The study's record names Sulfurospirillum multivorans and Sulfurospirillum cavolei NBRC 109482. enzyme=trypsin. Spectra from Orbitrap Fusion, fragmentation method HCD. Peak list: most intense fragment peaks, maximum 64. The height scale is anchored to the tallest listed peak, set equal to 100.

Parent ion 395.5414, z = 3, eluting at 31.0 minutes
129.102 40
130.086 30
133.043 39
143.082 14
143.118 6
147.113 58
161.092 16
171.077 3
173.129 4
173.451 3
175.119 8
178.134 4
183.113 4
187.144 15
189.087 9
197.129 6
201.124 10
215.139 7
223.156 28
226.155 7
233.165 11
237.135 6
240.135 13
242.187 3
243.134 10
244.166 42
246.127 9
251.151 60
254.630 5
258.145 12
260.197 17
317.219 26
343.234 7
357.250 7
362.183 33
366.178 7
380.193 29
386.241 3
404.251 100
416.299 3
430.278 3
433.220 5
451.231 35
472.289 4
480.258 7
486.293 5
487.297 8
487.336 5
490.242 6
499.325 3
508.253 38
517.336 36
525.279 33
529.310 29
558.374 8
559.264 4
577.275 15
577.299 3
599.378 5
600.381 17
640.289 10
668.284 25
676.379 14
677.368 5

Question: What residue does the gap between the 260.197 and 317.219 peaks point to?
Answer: Taking the difference yields 57.022, in agreement with glycine (G), residue mass 57.021.

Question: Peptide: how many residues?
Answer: The peptide is 11 residues long.

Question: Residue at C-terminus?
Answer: Lysine, K.

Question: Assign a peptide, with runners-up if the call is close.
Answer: HLEAGC(+57.02)ISGLK
Posterior probability: 0.99

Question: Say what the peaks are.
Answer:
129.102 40 y1-H2O
130.086 30 y1-NH3
133.043 39 C(cam) immonium
143.082 14 unassigned
143.118 6 unassigned
147.113 58 y1
161.092 16 unassigned
171.077 3 unassigned
173.129 4 int. IS-CO
173.451 3 unassigned
175.119 8 unassigned
178.134 4 unassigned
183.113 4 int. IS-H2O
187.144 15 unassigned
189.087 9 unassigned
197.129 6 unassigned
201.124 10 int. IS
215.139 7 int. LE-CO
223.156 28 a2
226.155 7 unassigned
233.165 11 unassigned
237.135 6 unassigned
240.135 13 int. ISG-H2O
242.187 3 y2-H2O
243.134 10 int. LE
244.166 42 unassigned
246.127 9 unassigned
251.151 60 b2
254.630 5 b5++
258.145 12 int. ISG
260.197 17 y2
317.219 26 y3
343.234 7 unassigned
357.250 7 unassigned
362.183 33 b3-H2O
366.178 7 unassigned
380.193 29 b3
386.241 3 y4-H2O
404.251 100 y4
416.299 3 unassigned
430.278 3 unassigned
433.220 5 b4-H2O
451.231 35 b4
472.289 4 unassigned
480.258 7 a5
486.293 5 unassigned
487.297 8 unassigned
487.336 5 unassigned
490.242 6 b5-H2O
499.325 3 y5-H2O
508.253 38 b5
517.336 36 y5
525.279 33 unassigned
529.310 29 unassigned
558.374 8 unassigned
559.264 4 unassigned
577.275 15 unassigned
577.299 3 unassigned
599.378 5 unassigned
600.381 17 unassigned
640.289 10 a6
668.284 25 b6
676.379 14 unassigned
677.368 5 y6

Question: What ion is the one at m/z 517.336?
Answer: The signal at m/z 517.336 corresponds to y5, namely the last 5 residues (ISGLK), charge 1+.